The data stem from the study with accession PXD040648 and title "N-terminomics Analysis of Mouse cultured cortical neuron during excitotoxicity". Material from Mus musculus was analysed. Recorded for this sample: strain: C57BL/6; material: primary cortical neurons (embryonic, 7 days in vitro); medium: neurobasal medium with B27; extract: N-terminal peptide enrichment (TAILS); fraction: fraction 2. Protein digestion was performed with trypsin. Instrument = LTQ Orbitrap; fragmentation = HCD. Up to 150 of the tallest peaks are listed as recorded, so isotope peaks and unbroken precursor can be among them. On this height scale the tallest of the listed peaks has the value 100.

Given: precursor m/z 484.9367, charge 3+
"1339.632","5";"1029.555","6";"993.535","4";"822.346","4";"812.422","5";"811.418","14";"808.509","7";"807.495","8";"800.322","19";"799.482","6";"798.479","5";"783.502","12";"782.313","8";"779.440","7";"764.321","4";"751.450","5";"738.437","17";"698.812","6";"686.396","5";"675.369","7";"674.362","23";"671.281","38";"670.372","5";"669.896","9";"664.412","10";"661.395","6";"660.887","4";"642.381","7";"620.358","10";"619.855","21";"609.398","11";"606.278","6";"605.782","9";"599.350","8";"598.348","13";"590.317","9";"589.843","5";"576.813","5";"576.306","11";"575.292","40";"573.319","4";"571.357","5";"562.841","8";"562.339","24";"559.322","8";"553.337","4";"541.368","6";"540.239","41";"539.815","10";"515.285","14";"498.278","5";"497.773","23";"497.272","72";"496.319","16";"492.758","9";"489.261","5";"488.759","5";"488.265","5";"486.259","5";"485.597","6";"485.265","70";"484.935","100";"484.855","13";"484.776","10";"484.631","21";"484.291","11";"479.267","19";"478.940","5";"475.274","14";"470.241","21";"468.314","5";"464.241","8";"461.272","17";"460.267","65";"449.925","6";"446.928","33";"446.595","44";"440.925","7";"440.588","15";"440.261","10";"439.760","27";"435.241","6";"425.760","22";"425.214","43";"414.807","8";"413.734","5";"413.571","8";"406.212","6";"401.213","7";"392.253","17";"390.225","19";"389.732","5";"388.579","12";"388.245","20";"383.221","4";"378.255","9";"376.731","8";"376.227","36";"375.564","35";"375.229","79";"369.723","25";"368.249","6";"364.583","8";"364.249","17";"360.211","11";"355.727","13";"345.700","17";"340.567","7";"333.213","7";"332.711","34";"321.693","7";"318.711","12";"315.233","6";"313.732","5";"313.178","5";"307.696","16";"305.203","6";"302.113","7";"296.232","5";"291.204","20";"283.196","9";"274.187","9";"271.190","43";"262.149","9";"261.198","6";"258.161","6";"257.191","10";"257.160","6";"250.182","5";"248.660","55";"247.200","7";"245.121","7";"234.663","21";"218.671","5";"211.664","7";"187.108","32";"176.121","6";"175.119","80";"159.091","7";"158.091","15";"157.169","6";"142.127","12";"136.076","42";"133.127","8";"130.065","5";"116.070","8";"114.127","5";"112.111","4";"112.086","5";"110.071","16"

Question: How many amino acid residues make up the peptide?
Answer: The peptide has 11 residues.

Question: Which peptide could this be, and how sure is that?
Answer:
1) DVDK[Dimethyl]K[Dimethyl]HVDWVR (confidence 0.90)

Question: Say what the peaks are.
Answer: {"110.071": "H immonium", "112.086": "R-NH3 immonium", "158.091": "y1-NH3", "159.091": "W immonium", "175.119": "y1", "176.121": "y1 M+1", "187.108": "a2", "257.160": "y2-NH3", "274.187": "y2", "313.178": "b5-NH3++", "321.693": "b5++", "375.229": "y8+++", "375.564": "y8+++ M+1", "390.225": "b6++", "406.212": "y6++", "413.571": "y9+++", "439.760": "b7++", "440.261": "b7++ M+1", "446.595": "y10+++", "446.928": "y10+++ M+1", "460.267": "y3", "461.272": "y3 M+1", "475.274": "y7-H2O++", "478.940": "precursor-H2O+++", "479.267": "precursor-NH3+++", "484.935": "precursor+++", "485.265": "precursor+++ M+1", "485.597": "precursor+++ M+2", "488.265": "b8-H2O++", "488.759": "b8-NH3++", "489.261": "b8-NH3++ M+1", "497.272": "b8++", "497.773": "b8++ M+1", "498.278": "b8++ M+2", "553.337": "y8-H2O++", "562.339": "y8++", "562.841": "y8++ M+1", "575.292": "y4", "590.317": "b9++", "619.855": "y9++", "620.358": "y9++ M+1", "642.381": "b5", "674.362": "y5", "675.369": "y5 M+1", "751.450": "a6", "779.440": "b6", "811.418": "y6", "812.422": "y6 M+1", "993.535": "b8"}